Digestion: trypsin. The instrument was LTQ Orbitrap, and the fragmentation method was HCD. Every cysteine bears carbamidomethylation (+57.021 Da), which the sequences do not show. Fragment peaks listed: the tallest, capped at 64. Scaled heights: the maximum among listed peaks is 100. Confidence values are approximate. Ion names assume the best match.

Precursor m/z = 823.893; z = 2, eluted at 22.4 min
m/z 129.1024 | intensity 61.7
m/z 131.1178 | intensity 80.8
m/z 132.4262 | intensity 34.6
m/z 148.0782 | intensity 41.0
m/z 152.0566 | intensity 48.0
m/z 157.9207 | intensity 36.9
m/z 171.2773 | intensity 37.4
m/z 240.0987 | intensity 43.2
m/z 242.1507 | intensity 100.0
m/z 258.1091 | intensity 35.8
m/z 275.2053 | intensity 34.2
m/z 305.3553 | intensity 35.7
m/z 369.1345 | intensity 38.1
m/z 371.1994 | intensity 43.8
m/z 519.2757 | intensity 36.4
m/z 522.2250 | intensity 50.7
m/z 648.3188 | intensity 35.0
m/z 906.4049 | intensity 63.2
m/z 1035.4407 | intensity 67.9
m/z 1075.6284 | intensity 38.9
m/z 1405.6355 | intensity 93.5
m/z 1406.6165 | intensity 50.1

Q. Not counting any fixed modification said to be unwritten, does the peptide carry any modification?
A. No, none to report.

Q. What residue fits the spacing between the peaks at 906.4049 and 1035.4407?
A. The match is glutamate (E): gap 129.0358, residue mass 129.0426.

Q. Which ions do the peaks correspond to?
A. 129.1024 y1-18, 240.0987 int. QE-18, 242.1507 b2, 258.1091 int. QE, 275.2053 y2, 371.1994 b3, 519.2757 y4, 648.3188 y5, 906.4049 y7, 1035.4407 y8, 1405.6355 y11

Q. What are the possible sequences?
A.
1. LQEQLEEEEDEKK (99%)

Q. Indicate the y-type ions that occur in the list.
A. y2, y4, y5, y7, y8 and y11.

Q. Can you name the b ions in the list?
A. b2 and b3.